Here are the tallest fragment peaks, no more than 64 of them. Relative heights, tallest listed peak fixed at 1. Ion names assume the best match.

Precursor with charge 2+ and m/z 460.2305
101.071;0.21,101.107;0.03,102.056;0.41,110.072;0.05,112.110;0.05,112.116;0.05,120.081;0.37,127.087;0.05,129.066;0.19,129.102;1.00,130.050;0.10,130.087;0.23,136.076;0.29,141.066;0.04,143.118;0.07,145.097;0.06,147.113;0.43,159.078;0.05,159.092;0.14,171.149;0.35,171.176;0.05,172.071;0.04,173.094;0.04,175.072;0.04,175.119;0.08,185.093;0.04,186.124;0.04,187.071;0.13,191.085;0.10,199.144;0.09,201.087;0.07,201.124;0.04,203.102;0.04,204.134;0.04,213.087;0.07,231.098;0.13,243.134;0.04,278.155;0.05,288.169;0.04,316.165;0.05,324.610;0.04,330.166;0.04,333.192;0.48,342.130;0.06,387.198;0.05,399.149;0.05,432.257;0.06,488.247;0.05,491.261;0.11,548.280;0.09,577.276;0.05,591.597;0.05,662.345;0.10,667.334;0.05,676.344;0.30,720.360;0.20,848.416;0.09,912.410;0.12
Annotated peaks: y1 = 147.113 | y2 = 333.192 | y3 = 432.257 | y5 = 662.345 | y7 = 848.416 | b2 = 129.066 | y1-H2O = 129.102 | y1-NH3 = 130.087 | y2-NH3 = 316.165 | y6-H2O++ = 387.198 | a2 = 101.071 | internal TEV = 330.166 | immonium K = 101.107 | immonium E = 102.056 | immonium W = 159.092
Suggested sequence: AGETEVWK - 0.99
Modified residues: none; Matched intensity: 48%; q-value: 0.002; Observed mass: 918.446 Da

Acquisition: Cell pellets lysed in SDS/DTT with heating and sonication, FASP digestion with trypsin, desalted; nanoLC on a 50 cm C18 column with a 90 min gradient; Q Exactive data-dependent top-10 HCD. Conditions of this sample: organism: Treponema pedis; material: cell pellet. Proteolysis was carried out with trypsin. Instrument for these spectra: Q Exactive.